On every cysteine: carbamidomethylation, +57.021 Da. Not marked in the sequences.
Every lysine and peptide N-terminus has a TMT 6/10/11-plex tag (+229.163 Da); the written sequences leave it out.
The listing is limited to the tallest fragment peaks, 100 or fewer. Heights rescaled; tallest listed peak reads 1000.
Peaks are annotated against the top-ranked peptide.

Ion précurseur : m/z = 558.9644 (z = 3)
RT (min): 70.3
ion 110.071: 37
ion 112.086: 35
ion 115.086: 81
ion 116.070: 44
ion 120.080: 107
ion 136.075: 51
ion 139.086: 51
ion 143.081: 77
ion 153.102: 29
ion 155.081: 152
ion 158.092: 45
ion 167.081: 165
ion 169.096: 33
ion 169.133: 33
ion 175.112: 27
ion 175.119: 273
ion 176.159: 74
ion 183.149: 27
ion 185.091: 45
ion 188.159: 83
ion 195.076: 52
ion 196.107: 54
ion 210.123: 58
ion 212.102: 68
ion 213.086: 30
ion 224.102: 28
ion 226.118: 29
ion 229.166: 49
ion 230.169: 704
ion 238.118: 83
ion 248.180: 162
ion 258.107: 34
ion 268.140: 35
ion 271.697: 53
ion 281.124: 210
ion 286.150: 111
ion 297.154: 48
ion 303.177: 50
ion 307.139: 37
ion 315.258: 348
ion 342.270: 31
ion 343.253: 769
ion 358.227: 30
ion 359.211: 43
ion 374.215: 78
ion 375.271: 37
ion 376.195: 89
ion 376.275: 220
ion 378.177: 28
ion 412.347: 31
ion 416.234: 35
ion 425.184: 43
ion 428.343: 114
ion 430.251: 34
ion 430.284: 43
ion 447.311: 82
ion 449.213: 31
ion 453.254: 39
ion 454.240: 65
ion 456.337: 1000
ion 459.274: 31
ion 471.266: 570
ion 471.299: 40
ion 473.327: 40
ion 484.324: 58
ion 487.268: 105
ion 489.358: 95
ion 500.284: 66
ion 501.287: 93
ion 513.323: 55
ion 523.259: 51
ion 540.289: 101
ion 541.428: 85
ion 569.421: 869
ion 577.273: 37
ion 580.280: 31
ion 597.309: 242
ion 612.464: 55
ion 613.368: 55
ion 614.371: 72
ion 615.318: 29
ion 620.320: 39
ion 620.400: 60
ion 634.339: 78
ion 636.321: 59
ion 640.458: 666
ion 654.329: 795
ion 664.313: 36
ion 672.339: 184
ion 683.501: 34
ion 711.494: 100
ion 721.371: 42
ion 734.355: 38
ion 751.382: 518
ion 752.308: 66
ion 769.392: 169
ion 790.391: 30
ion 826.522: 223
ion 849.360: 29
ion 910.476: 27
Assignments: 112.086 imm(R-NH3), 115.086 internal AA-CO, 143.081 internal AA, 155.081 internal PG, 158.092 y1-NH3+, 169.096 internal PA, 175.119 y1+, 185.091 internal DP-CO, 212.102 internal PGG, 213.086 internal DP, 230.169 intact tag, 258.107 internal AAD, 286.150 y2-NH3+, 297.154 internal PAQ, 303.177 y2+, 315.258 a1+, 343.253 b1+, 374.215 y3+, 376.195 y8-H3PO4++, 425.184 y8++, 428.343 a2+, 453.254 y4-H2O+, 454.240 y4-NH3+, 456.337 b2+, 471.266 y4+, 540.289 y5-H3PO4+, 541.428 a3+, 569.421 b3+, 597.309 y6-H3PO4+, 612.464 a4+, 640.458 b4+, 654.329 y7-H3PO4+, 683.501 a5+, 711.494 b5+, 751.382 y8-H3PO4+, 752.308 y7+, 826.522 b6+, 849.360 y8+
Candidate: LLLAADPGGS(+79.97)PAQR
Certainty: 99%
Mods: phosphorylation on S10
Chemical formula: C67[13C]4H121N19[15N]O24P
Theoretical neutral mass: 1673.8705 Da
Precursor error: +0.5 ppm
Explained intensity: 69%
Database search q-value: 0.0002

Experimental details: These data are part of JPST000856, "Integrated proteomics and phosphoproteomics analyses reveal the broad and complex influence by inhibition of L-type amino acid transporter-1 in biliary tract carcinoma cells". The analysed material came from Homo sapiens. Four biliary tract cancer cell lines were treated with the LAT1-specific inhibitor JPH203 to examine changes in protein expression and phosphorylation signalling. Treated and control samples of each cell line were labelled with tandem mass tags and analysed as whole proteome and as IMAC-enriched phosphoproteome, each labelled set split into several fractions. Recorded for this sample: strain: KKU-100; material: biliary tract cancer cells; extract: IMAC phosphopeptide enrichment. Enzymatic digestion was performed using trypsin. The data come from Q Exactive.